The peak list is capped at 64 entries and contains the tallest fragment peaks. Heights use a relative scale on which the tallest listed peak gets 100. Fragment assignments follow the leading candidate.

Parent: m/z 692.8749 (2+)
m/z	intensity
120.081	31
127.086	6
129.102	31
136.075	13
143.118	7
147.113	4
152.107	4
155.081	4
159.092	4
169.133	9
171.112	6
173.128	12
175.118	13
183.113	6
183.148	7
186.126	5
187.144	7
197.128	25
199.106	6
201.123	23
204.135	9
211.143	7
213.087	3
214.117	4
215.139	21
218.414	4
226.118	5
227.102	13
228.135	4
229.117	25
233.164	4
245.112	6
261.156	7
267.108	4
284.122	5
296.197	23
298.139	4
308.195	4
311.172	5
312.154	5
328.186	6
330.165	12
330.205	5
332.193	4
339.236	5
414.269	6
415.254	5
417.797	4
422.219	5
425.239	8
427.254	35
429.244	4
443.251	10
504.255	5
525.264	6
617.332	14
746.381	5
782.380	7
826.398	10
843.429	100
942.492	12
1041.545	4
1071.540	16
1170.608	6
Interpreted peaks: 175.118 is y_1+, 504.255 is y_4+, 617.332 is y_5+, 746.381 is y_6+, 843.429 is y_7+, 422.219 is y_7++, 942.492 is y_8+, 1071.540 is y_9+, 1170.608 is y_10+, 215.139 is b_2+, 443.251 is b_4+, 826.398 is y_7-NH3+, 197.128 is b_2-H2O+, 296.197 is b_3-H2O+, 425.239 is b_4-H2O+, 187.144 is a_2+, 415.254 is a_4+, 173.128 is int. TV-CO, 183.113 is int. TV-H2O, 199.106 is int. PE-CO, 201.123 is int. TV, 227.102 is int. PE, 228.135 is int. LN, 229.117 is int. VE, 312.154 is int. TVE-H2O, 328.186 is int. VEV, 330.165 is int. TVE
Candidate: LTVEVPELNTNR (prob. 99%)
Modifications: none
Monoisotopic mass: 1383.7358 Da
Mass error: -0.4 ppm
Cleavages seen: 8 of 11
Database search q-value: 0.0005
Residues the ladder does not order: L1-T2, N9-N11

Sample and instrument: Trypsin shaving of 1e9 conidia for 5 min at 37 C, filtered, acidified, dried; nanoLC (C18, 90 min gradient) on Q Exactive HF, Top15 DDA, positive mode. Conditions of this sample: material: conidial surface peptides (trypsin shaving); medium: potato dextrose agar. Peptides were generated by digestion with trypsin. Mass spectrometer: Q Exactive HF.